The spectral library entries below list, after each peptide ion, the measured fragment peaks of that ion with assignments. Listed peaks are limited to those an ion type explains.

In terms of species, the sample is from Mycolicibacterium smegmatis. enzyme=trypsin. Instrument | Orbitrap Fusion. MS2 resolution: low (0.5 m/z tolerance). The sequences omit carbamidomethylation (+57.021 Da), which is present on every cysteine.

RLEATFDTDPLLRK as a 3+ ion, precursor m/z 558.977
BEGIN PEAKS
120.25 39.0 [Imm-F]
129.17 24.1 [a1 or y1-H2O]
136.08 47.7 [b2^2+]
242.25 12.3 [a2]
313.88 62.0 [y5^2+]
371.26 28.2 [a3 or y6^2+]
416.29 27.9 [y3]
571.33 67.1 [b5]
573.58 79.6 [b10^2+]
626.42 100.0 [y5]
627.37 28.6 [y5 M+1]
718.32 17.8 [b6]
741.53 16.1 [y6]
833.37 42.4 [b7]
834.53 11.3 [b7 M+1]
1049.48 26.0 [b9]
1104.48 12.3 [y9]
END PEAKS
Confidence: 0.99

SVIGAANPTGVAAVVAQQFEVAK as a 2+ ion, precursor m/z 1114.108
BEGIN PEAKS
159.18 37.1 [a2]
187.11 32.5 [b2]
200.15 46.7 [y2-H2O]
218.27 37.2 [y2]
339.26 37.9 [b4-H2O]
357.21 42.2 [b4]
400.25 35.6 [a5]
410.25 87.5 [b5-H2O]
428.19 67.9 [b5]
446.22 37.2 [y4]
481.23 64.6 [b6-H2O]
499.32 55.2 [b6]
593.30 51.0 [y5]
595.40 24.8 [b7-H2O or y11^2+]
596.43 61.9 [b7-NH3]
613.23 15.7 [b7]
703.32 18.5 [y6-H2O]
721.41 31.1 [y6]
808.10 23.6 [y16^2+]
832.40 20.1 [y7-NH3]
849.56 28.7 [y7]
920.51 83.2 [y8]
921.54 19.9 [y8 M+1]
949.49 17.1 [b11-H2O]
1019.60 54.3 [y9]
1020.46 37.4 [y9 M+1]
1118.72 35.1 [y10]
1189.69 26.3 [y11]
1260.75 100.0 [y12]
1416.81 32.8 [y14]
1614.99 15.7 [y16]
END PEAKS
Confidence: 0.99

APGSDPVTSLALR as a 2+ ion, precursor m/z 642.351
BEGIN PEAKS
141.12 21.0 [a2]
157.09 9.6 [y1-H2O]
169.04 23.2 [b2]
175.17 33.7 [y1]
295.09 12.3 [b4-H2O]
428.18 31.3 [b5]
428.90 9.3 [y8^2+]
606.96 43.0 [y12^2+]
660.43 23.7 [y6]
856.59 100.0 [y8]
857.50 27.9 [y8 M+1]
971.57 12.5 [y9]
1115.60 21.9 [y11]
END PEAKS
Confidence: 0.99

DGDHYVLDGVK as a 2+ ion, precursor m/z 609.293
BEGIN PEAKS
129.14 100.0 [y1-H2O]
147.08 89.5 [y1]
173.15 34.4 [b2]
229.08 14.3 [y2-NH3]
246.15 13.7 [y2]
303.23 90.4 [y3]
397.10 23.4 [a4 or y7^2+]
401.17 14.1 [y4-NH3 or b7^2+]
418.30 32.3 [y4]
425.13 43.9 [b4]
465.90 47.2 [y8^2+]
513.35 15.2 [y5-H2O]
531.40 20.2 [y5]
551.80 39.8 [y10^2+]
588.28 69.8 [b5]
589.20 19.5 [b5 M+1]
630.40 41.2 [y6]
687.20 50.6 [b6]
793.45 50.5 [y7]
800.39 20.8 [b7]
915.45 18.8 [b8]
972.52 31.9 [b9]
END PEAKS
Confidence: 0.99

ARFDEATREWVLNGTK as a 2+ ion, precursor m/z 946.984
BEGIN PEAKS
129.18 21.8 [y1-H2O]
147.13 23.1 [y1]
159.13 35.3 [Imm-W]
211.12 38.5 [b2-NH3]
228.22 16.8 [b2]
305.19 23.9 [y3]
401.31 12.9 [y4-H2O]
473.94 12.8 [y8^2+]
490.26 100.0 [b4]
491.34 18.2 [b4 M+1]
514.21 16.0 [y5-H2O]
619.31 12.5 [b5]
631.91 30.9 [b10^2+]
681.42 24.8 [b11^2+]
738.18 24.4 [b12^2+]
1059.61 19.5 [b9-NH3]
1245.64 20.1 [b10-NH3]
END PEAKS
Confidence: 0.99